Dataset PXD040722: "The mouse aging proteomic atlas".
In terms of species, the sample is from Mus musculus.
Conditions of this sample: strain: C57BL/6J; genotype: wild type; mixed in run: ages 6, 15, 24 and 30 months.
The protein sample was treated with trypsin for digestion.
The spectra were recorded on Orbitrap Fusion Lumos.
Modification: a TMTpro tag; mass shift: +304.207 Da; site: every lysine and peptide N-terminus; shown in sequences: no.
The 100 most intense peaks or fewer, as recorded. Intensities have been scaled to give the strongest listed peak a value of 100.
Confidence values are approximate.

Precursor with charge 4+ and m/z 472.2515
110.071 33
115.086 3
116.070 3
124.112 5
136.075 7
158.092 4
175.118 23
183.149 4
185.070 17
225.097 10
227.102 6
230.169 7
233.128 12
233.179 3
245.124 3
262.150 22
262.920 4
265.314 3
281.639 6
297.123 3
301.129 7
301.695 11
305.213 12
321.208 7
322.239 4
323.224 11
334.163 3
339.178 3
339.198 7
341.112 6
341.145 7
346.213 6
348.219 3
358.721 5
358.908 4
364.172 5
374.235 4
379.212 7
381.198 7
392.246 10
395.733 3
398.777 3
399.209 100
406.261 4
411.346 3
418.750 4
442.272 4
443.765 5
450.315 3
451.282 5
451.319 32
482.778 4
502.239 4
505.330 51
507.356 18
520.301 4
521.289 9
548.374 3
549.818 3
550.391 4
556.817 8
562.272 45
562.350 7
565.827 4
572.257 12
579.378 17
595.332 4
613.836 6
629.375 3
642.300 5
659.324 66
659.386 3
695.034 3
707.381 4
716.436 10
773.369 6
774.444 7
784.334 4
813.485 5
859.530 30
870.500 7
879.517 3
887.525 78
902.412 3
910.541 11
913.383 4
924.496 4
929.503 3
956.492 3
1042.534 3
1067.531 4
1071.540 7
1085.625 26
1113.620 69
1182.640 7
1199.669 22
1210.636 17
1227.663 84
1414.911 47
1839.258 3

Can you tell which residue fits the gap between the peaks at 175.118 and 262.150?
Observed 87.032, residue mass 87.032, matched to serine (S).

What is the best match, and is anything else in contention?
{"TDRPLPENPYHSR": "confident"}

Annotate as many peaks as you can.
110.071: H immonium, 136.075: Y immonium, 158.092: y1-NH3, 175.118: y1, 225.097: int HS, 227.102: int PE, 245.124: y2-NH3, 262.150: y2, 281.639: y4++, 301.129: int YH, 305.213: cleaved tag, 339.198: b3++, 341.145: int PEN, 379.212: b4-NH3++, 381.198: y3-H2O, 399.209: y3, 406.261: b1, 521.289: b2, 562.272: y4, 642.300: y5-NH3, 659.324: y5, 773.369: y6, 774.444: b4, 859.530: a5, 870.500: b5-NH3, 887.525: b5, 902.412: y7, 1085.625: a7, 1113.620: b7, 1199.669: a8, 1210.636: b8-NH3, 1227.663: b8

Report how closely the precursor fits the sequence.
The calculated m/z is 472.2515, so the error is +0.1 ppm.

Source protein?
NADH dehydrogenase [ubiquinone] 1 alpha subcomplex subunit 8 (Ndufa8, Q9DCJ5), residues 133 to 145.